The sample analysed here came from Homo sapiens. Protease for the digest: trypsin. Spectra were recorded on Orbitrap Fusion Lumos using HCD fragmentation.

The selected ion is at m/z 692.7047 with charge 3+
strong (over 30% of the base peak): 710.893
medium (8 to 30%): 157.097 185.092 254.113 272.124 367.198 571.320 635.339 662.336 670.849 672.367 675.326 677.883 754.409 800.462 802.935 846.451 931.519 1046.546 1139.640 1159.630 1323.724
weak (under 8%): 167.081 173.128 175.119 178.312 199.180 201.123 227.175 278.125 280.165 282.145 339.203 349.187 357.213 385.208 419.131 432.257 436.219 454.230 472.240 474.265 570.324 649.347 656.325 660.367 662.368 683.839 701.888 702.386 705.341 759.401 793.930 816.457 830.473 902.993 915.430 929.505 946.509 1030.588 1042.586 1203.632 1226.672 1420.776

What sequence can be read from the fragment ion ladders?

The precursor has m/z 692.7047 and charge 3+, which gives a neutral mass of 2075.092 Da.

Reading the y ions from the C-terminus, with water plus a proton (19.018) as the start:
y1 175.119: +156.101 = R
y? 474.265: +299.146 = perhaps L/I + W (order unknown)
y? 571.320: +97.055 = P
y? 672.367: +101.047 = T
y? 800.462: +128.095 = K
y? 929.505: +129.043 = E
y? 1042.586: +113.081 = L/I
y? 1139.640: +97.054 = P
y? 1226.672: +87.032 = S
y? 1323.724: +97.052 = P
y? 1420.776: +97.052 = P
From: last y ion; to: whole peptide (MH+); difference: 655.32 = a gap of unknown composition

b ladder, read from the N-terminal end, beginning with a proton (1.007):
b2 185.092: +184.085 = perhaps P + S (order unknown)
b3 272.124: +87.032 = S
b4 385.208: +113.084 = L/I
b5 472.240: +87.032 = S
b7 656.325: +184.085 = perhaps P + S (order unknown)

Result: <gap 184.085>SLS<gap 184.085>PPSPLEKTP<gap 299.146>R, incomplete where a mass is shown. I and L are not distinguished.

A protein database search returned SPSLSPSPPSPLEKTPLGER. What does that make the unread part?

- SP: calculated 184.085, observed 184.085
- PS: calculated 184.085, observed 184.085
- LGE: calculated 299.148, observed 299.146
Peptide mass: 2075.090 Da (calculated).

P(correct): 0.99
Matched peaks:
710.893,y13++
802.935,y15++
846.451,y16++
185.092,b2
1323.724,y12
1139.640,y10
254.113,b3-H2O
571.320,y5
157.097,a2
754.409,y14++
272.124,b3
672.367,y6
800.462,y7
367.198,b4-H2O
472.240,b5
454.230,b5-H2O
570.324,y10++
385.208,b4
1226.672,y11
1420.776,y13
929.505,y8
946.509,y18++
282.145,PSP internal
201.123,SL internal
662.368,y12++
357.213,a4
175.119,y1
173.128,SL-CO internal
167.081,b2-H2O
902.993,y17++
702.386,y13-NH3++
701.888,y13-H2O++
474.265,y4
793.930,y15-H2O++
656.325,b7
1042.586,y9